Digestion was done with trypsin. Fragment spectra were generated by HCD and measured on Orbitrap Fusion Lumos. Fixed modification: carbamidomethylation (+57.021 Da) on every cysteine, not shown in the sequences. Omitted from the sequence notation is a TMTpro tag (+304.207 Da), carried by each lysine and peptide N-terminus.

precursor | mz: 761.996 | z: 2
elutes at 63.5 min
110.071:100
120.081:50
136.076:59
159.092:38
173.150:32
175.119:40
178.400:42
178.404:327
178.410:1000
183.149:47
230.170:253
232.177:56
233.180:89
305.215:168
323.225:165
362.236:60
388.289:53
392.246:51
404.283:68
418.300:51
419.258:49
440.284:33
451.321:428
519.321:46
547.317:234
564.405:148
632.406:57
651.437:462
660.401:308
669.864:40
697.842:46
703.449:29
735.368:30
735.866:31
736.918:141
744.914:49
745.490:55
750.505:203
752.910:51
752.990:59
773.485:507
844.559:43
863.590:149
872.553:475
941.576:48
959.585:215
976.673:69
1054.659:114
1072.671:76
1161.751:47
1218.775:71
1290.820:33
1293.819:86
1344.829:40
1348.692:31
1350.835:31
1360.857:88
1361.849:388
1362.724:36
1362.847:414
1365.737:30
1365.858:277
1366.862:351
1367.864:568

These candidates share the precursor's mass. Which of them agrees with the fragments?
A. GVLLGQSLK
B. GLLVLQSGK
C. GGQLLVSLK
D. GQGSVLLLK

GGQLLVSLK, choice C. Matched b and y ion counts: 8 for A, 4 for B, 15 for C and 8 for D.

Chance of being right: 99%
Matched peaks:
305.215 cleaved tag
362.236 b1
419.258 b2
451.321 y1
519.321 a3
547.317 b3
564.405 y2
632.406 a4
651.437 y3
660.401 b4
745.490 a5
750.505 y4
752.990 prec-H2O++
773.485 b5
844.559 a6
863.590 y5
872.553 b6
941.576 b7-H2O
959.585 b7
976.673 y6
1054.659 b8-H2O
1072.671 b8
1161.751 y8